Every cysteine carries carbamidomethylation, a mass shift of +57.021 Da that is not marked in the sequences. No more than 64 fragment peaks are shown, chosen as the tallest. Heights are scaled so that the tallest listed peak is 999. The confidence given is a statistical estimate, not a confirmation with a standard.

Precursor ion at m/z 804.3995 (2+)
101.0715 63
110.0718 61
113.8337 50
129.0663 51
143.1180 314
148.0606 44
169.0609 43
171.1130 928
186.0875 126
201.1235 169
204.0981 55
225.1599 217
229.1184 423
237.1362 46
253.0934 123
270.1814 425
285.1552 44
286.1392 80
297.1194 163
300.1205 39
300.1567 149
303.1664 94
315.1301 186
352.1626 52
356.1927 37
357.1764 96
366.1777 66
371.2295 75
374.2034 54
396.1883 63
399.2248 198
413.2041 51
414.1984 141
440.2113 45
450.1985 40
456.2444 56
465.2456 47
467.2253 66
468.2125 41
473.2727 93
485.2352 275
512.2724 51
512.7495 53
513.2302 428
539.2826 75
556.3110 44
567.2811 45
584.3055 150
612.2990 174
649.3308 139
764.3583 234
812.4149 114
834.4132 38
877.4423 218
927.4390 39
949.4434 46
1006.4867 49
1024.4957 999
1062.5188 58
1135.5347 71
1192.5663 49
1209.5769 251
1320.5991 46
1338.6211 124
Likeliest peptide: VAVEGQPDSIVHDIE 99%
Modifications: none | Elemental formula: C69H110N18O26 | Intensity explained: 78% | Backbone bonds with an ion: 10 of 14 | Peptide ends: one end was not made by the enzyme
Fragment matches: imm(Q) = 101.0715 | imm(H) = 110.0718 | a2 = 143.1180 | y1 = 148.0606 | b2 = 171.1130 | int GQ = 186.0875 | int SI = 201.1235 | int VE = 229.1184 | int VH = 237.1362 | int HD = 253.0934 | b3 = 270.1814 | int VEG = 286.1392 | int EGQ-H2O = 297.1194 | int PDS = 300.1205 | int AVE = 300.1567 | int EGQ = 315.1301 | int VHD = 352.1626 | int AVEG = 357.1764 | int HDI = 366.1777 | a4 = 371.2295 | b4 = 399.2248 | int PDSI = 413.2041 | int VEGQ = 414.1984 | b5 = 456.2444 | int IVHD = 465.2456 | int PDSIV = 512.2724 | y9^2+ = 512.7495 | y4 = 513.2302 | a6 = 556.3110 | b6-NH3 = 567.2811 | b6 = 584.3055 | y5 = 612.2990 | int PDSIVH = 649.3308 | y7 = 812.4149 | y8 = 927.4390 | y9-H2O = 1006.4867 | y9 = 1024.4957 | y10-NH3 = 1135.5347 | y11 = 1209.5769 | y12-H2O = 1320.5991 | y12 = 1338.6211

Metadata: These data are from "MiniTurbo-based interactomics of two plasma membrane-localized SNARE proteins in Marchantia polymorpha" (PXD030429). organism=Marchantia polymorpha. For digestion, trypsin was used. Spectra from Q Exactive, fragmentation method HCD.